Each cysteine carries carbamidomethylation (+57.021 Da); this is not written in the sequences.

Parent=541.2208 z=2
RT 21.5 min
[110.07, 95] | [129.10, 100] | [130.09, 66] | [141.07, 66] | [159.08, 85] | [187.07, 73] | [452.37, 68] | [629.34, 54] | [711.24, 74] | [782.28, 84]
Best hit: GELADCCEK (90%)
PTMs: only the fixed ones | Theoretical neutral mass: 1080.4216 Da | Share of listed intensity explained: 63% | Backbone bonds with an ion: 3 of 8 | Source protein: Albumin (ALB, P35747) | Position in protein: 109-117 | Observed mass: 1080.427 Da | Order not fixed by the main ion series: G1-E2, D5-K9
Annotated peaks: 711.24 (y5) | 782.28 (y6) | 187.07 (b2) | 129.10 (y1-H2O) | 130.09 (y1-NH3) | 159.08 (a2)

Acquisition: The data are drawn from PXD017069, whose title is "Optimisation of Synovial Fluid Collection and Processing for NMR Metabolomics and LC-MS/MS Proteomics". Sample origin: Equus caballus. The proteins underwent trypsin digestion. Instrument used: Q Exactive.